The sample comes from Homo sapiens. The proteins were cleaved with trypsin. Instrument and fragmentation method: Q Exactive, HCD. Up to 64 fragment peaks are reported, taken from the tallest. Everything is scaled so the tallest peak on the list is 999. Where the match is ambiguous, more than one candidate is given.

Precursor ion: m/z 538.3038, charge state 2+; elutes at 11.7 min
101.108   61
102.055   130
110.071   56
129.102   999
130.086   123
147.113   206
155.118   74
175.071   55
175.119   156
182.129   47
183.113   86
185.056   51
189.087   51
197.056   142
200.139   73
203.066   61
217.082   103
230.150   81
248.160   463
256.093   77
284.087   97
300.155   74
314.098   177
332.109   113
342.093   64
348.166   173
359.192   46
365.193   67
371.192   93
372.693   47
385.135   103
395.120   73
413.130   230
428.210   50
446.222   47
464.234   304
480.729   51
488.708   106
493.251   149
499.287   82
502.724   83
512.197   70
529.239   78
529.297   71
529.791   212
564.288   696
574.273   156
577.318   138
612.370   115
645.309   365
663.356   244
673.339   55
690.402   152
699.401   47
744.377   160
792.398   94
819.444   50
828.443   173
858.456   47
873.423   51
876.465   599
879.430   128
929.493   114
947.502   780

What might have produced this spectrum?
KAGELISETK - 0.99

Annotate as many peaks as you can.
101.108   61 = a1
102.055   130 = Imm-E
110.071   56 = unassigned
129.102   999 = y1-H2O
130.086   123 = y1-NH3
147.113   206 = y1
155.118   74 = unassigned
175.071   55 = unassigned
175.119   156 = unassigned
182.129   47 = b2-H2O
183.113   86 = b2-NH3
185.056   51 = unassigned
189.087   51 = SE-CO internal
197.056   142 = unassigned
200.139   73 = b2
203.066   61 = unassigned
217.082   103 = SE internal
230.150   81 = y2-H2O
248.160   463 = y2
256.093   77 = unassigned
284.087   97 = unassigned
300.155   74 = GEL internal
314.098   177 = unassigned
332.109   113 = unassigned
342.093   64 = unassigned
348.166   173 = unassigned
359.192   46 = y3-H2O
365.193   67 = unassigned
371.192   93 = AGEL internal
372.693   47 = unassigned
385.135   103 = unassigned
395.120   73 = unassigned
413.130   230 = unassigned
428.210   50 = unassigned
446.222   47 = y4-H2O
464.234   304 = y4
480.729   51 = unassigned
488.708   106 = unassigned
493.251   149 = unassigned
499.287   82 = b5
502.724   83 = unassigned
512.197   70 = unassigned
529.239   78 = unassigned
529.297   71 = precursor-H2O++
529.791   212 = precursor-NH3++
564.288   696 = unassigned
574.273   156 = unassigned
577.318   138 = y5
612.370   115 = b6
645.309   365 = unassigned
663.356   244 = unassigned
673.339   55 = unassigned
690.402   152 = y6
699.401   47 = b7
744.377   160 = unassigned
792.398   94 = unassigned
819.444   50 = y7
828.443   173 = b8
858.456   47 = y8-H2O
873.423   51 = unassigned
876.465   599 = y8
879.430   128 = unassigned
929.493   114 = b9
947.502   780 = y9

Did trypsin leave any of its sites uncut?
Yes; the enzyme missed 1, after K1.